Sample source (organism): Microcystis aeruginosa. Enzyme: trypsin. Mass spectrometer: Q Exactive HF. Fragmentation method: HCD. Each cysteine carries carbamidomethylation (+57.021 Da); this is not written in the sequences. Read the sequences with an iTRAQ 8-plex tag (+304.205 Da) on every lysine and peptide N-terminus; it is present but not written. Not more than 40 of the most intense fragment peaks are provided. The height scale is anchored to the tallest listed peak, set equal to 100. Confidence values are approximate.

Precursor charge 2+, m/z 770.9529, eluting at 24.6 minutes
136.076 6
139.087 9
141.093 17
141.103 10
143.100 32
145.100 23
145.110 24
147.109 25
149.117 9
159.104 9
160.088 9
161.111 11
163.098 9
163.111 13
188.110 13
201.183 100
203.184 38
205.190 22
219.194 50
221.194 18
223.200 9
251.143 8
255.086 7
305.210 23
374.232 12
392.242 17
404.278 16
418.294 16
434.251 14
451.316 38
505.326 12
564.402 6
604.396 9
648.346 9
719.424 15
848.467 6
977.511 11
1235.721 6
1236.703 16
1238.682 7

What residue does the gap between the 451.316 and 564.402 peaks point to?
That is a gap of 113.086, so it matches leucine or isoleucine (L/I) (residue mass 113.084).

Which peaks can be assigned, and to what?
- y1, 451.316
- y2, 564.402
- b1, 392.242
- b2, 505.326
- b3, 604.396
- b4, 719.424
- b5, 848.467
- b6, 977.511
- cleaved tag, 305.210

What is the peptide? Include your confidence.
SLVN(deam)EELK
Match confidence: 0.99